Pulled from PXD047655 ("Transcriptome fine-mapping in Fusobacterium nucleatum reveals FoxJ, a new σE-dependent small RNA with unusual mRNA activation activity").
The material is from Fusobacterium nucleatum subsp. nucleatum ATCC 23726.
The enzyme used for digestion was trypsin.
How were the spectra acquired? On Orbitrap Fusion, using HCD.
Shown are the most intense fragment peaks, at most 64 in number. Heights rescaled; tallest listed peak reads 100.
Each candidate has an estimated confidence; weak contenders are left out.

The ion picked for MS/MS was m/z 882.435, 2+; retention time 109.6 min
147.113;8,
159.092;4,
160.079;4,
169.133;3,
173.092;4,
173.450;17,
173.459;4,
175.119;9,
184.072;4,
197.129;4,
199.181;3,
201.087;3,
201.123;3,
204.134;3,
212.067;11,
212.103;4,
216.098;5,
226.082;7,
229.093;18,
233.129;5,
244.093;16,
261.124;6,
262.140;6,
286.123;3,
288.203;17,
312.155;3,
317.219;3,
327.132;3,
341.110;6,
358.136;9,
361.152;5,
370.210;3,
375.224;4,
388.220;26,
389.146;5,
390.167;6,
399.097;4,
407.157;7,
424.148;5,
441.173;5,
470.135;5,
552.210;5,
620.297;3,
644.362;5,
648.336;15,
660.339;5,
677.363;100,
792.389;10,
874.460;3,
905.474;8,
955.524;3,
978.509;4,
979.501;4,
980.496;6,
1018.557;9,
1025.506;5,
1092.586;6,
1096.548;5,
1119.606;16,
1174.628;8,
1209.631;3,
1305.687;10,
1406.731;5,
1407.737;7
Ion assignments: y1 +R 175.12; y2 +I 288.20; y5 +PYE 677.36; y6 +D 792.39; y7 +L 905.47; y8 +L 1018.56; y9 +T 1119.61; y10 +W 1305.69; y11 +T 1406.73; b2 +NN 229.09; b3 +E 358.14; y5-NH3 660.34; b2-NH3 212.07; b3-NH3 341.11; b4-H2O 441.17; int NE-CO 216.10; int NE-H2O 226.08; int PY-CO 233.13; int NE 244.09; int PY 261.12; int PYE 390.17; Imm-W 159.09; y11 iso1 1407.74
Proposed sequence: NNETWTLLDPYEIR [99%]
Elemental formula: C79H118N20O26
Monoisotopic mass: 1762.8526 Da
Cleavages seen: 10 of 13
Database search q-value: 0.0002
Protein: Ribonucleoside-diphosphate reductase (HMPREF0397_1717, D5RET2)
Position in protein: 349-362
Protein's organism: Fusobacterium nucleatum
Observed mass: 1762.855 Da
Order not fixed by the main ion series: P10-E12